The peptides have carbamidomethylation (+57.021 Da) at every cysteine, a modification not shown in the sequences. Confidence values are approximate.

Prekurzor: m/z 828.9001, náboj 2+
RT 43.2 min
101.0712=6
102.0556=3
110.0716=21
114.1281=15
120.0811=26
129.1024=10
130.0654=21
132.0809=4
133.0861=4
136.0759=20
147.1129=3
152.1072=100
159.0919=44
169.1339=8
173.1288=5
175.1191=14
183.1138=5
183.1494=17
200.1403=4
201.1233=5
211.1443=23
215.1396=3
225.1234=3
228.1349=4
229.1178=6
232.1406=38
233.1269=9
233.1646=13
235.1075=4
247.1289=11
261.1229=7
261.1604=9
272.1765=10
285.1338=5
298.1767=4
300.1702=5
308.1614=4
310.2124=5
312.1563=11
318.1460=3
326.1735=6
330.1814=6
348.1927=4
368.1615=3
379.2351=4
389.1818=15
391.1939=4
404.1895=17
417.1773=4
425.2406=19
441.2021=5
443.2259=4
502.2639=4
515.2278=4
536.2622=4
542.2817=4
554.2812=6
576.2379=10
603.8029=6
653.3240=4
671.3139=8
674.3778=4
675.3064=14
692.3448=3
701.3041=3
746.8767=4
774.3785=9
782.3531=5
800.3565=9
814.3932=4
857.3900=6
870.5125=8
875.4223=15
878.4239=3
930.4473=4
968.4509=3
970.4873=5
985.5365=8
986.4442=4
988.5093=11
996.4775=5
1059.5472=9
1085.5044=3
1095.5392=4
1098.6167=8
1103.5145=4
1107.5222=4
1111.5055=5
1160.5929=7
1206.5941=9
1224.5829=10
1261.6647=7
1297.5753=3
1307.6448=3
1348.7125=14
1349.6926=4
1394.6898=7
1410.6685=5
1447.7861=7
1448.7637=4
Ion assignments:
247.13 → y2
800.36 → y6
1103.51 → y9
229.12 → b2
425.24 → b3
554.28 → b4
1095.54 → b9
1224.58 → b10
1410.67 → b11
782.35 → y6-H2O
1085.50 → y9-H2O
201.12 → a2
417.18 → internal TEW
515.23 → internal FHTE
102.06 → Imm-E
110.07 → Imm-H
120.08 → Imm-F
159.09 → Imm-W
Hits:
1. IDK[+68.0262]EGVFHTEWLD (prob. 99%)
PTMs: crotonylation on K3
Elemental formula: C77H109N17O24
Theoretical neutral mass: 1655.7831 Da
Cleavages seen: 7 of 12
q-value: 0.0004
Observed mass: 1655.786 Da
Order not fixed by the main ion series: I1-D2, G5-F7, H8-T9, L12-D13

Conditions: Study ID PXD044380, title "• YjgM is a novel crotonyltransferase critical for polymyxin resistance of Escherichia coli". Source organism: Escherichia coli. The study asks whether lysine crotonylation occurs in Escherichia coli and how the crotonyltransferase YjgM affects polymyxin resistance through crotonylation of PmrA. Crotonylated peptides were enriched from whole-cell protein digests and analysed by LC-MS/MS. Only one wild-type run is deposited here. The digest was prepared with trypsin. For these measurements the instrument was Q Exactive and fragmentation was done by HCD.